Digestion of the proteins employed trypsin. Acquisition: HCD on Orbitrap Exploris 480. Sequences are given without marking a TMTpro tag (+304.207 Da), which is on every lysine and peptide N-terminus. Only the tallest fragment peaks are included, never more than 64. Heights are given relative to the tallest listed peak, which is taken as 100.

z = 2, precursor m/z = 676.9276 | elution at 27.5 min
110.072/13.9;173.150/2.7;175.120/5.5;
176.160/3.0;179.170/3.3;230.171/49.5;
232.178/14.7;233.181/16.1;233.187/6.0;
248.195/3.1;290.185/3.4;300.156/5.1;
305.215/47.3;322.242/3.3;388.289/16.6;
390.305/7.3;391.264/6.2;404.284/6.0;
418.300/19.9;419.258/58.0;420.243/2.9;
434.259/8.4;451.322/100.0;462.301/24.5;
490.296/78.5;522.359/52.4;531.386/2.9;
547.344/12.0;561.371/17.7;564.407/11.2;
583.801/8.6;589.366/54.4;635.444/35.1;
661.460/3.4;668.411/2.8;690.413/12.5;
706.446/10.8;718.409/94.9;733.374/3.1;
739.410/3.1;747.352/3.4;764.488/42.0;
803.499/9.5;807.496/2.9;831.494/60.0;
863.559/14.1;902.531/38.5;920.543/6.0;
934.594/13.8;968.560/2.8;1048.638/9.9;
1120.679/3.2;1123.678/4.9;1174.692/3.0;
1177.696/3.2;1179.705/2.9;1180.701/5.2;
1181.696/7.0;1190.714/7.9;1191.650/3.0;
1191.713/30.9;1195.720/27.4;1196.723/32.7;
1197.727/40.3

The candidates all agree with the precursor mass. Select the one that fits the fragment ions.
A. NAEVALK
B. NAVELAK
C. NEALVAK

B
Match counts for b and y ions: 9 for A, 12 for B and 6 for C.

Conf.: almost certain
Identified fragments:
* 451.322 = y1
* 718.409 = b4
* 490.296 = b2
* 831.494 = b5
* 419.258 = b1
* 589.366 = b3
* 522.359 = y2
* 305.215 = cleaved tag
* 764.488 = y4
* 902.531 = b6
* 635.444 = y3
* 462.301 = a2
* 561.371 = a3
* 863.559 = y5
* 934.594 = y6
* 690.413 = a4
* 803.499 = a5
* 391.264 = a1
* 300.156 = internal AVE
* 668.411 = p-NH3²⁺